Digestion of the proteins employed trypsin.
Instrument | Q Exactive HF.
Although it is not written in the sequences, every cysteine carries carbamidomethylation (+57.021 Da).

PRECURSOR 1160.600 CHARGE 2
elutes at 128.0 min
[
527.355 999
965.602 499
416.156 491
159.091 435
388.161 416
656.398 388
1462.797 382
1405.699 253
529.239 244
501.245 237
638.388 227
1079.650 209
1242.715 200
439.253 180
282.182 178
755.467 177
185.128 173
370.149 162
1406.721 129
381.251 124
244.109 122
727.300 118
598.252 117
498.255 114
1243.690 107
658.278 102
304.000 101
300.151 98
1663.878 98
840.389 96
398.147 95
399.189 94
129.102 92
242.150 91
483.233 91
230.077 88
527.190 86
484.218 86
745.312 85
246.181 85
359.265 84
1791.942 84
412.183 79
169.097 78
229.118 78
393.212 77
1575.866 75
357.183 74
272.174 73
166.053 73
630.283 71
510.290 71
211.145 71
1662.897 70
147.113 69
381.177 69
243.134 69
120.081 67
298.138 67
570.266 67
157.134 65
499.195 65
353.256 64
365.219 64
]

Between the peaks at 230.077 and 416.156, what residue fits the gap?
They sit 186.079 apart, and that matches tryptophan (W) (residue mass 186.079).

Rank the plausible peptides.
* DGGWIESLGYYNPLVEPALVK [0.99]

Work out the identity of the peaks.
m/z 129.102: y1-H2O+
m/z 147.113: y1+
m/z 157.134: int AL-CO
m/z 159.091: W immonium
m/z 169.097: int PA
m/z 185.128: int AL
m/z 211.145: int PL
m/z 229.118: int VE
m/z 230.077: b3+
m/z 243.134: int IE
m/z 244.109: int GW
m/z 246.181: y2+
m/z 282.182: int PAL
m/z 298.138: int EPA
m/z 359.265: y3+
m/z 381.251: int PALV
m/z 388.161: a4+
m/z 398.147: b4-H2O+
m/z 416.156: b4+
m/z 439.253: int PLVE
m/z 501.245: a5+
m/z 527.355: y5+
m/z 529.239: b5+
m/z 638.388: y6-H2O+
m/z 656.398: y6+
m/z 658.278: b6+
m/z 727.300: b7-H2O+
m/z 745.312: b7+
m/z 755.467: y7+
m/z 840.389: b8-H2O+
m/z 965.602: y9+
m/z 1079.650: y10+
m/z 1242.715: y11+
m/z 1462.797: y13+
m/z 1575.866: y14+
m/z 1662.897: y15+
m/z 1791.942: y16+

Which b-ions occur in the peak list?
b3, b4, b5, b6 and b7.

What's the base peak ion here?
The peak at m/z 527.355 is assigned to y5+, which represents the last 5 residues (PALVK), charge 1+.

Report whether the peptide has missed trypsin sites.
No, none.